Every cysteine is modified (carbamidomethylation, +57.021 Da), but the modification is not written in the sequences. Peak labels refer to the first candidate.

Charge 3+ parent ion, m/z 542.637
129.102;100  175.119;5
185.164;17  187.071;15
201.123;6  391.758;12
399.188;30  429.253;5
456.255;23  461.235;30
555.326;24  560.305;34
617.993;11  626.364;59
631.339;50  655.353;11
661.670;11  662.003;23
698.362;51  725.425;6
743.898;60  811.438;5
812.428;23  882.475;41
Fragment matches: y1-H2O at 129.102 | y7 at 631.339 | b9 at 882.475 | y6 at 560.305 | y5 at 461.235 | b4 at 456.255 | b2 at 187.071 | b6 at 655.353 | b8 at 811.438
Proposed sequence: DALRAQVGALAVGGAEK, firm
Mods: none
Formula: C69H120N22O23
Monoisotopic mass: 1624.8897 Da
Intensity explained: 48%
Cleavages seen: 8 of 16
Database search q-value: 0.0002
Protein: ATP synthase subunit b (atpF, Q88BX0)
Precursor neutral mass: 1624.889 Da
Residues the ladder does not order: D1-A2, L3-R4, A5-Q6, V7-G8, G13-K17

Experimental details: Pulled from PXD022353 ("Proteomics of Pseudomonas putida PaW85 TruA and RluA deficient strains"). The sample was sourced from Pseudomonas putida KT2440. Conditions of this sample: strain: PaW85 (KT2440 isogenic); material: whole cells; genotype: truA deletion; medium: M9 glucose + casamino acids; time: mid-log phase. The protease used was trypsin. The peptides were measured on LTQ Orbitrap XL.